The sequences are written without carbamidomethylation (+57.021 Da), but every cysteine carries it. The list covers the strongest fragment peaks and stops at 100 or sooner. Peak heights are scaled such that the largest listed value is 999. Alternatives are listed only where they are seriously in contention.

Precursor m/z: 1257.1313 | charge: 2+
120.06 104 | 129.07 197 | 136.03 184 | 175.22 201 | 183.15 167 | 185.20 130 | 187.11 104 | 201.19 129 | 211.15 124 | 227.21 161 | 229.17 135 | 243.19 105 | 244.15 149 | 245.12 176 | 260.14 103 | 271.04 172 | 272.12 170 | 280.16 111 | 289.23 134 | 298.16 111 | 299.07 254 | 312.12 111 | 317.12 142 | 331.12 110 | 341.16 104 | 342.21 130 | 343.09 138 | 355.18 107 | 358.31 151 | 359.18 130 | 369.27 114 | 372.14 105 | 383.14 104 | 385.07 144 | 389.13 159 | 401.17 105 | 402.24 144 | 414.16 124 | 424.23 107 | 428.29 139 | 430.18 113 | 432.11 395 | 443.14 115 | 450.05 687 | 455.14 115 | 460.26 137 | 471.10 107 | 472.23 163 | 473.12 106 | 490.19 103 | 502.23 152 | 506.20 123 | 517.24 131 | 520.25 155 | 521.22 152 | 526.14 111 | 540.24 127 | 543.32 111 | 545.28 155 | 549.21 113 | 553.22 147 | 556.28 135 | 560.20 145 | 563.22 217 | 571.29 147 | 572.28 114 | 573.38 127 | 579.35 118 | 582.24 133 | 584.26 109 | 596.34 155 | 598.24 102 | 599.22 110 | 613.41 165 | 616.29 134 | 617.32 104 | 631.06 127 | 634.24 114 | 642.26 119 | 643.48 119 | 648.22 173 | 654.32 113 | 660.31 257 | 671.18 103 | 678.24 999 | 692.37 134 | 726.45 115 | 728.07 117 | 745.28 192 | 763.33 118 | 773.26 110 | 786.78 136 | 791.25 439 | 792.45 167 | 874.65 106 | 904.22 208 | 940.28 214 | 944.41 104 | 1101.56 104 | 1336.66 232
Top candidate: [Acetyl]-EYDLDLITTAPTVVYEVETTAK
Conf.: low
Observed mass: 2512.248 Da
Fragment annotation: 678.24 -> b5+, 450.05 -> b3+, 791.25 -> b6+, 432.11 -> b3-H2O+, 1336.66 -> y12+, 563.22 -> b4+, 940.28 -> y8+, 904.22 -> b7+, 129.07 -> y1-H2O+, 136.03 -> immonium Y, 648.22 -> y6+, 545.28 -> b4-H2O+, 317.12 -> b2-H2O+, 763.33 -> a6+, 549.21 -> y5+, 773.26 -> b6-H2O+

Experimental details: Source species: Salmonella phage SPN3US. Experimental condition: material: cells; medium: M9CA medium with glucose. Digestion protease: trypsin. Instrument = Orbitrap Fusion Lumos. Expect fragment mass errors of up to 0.5 m/z.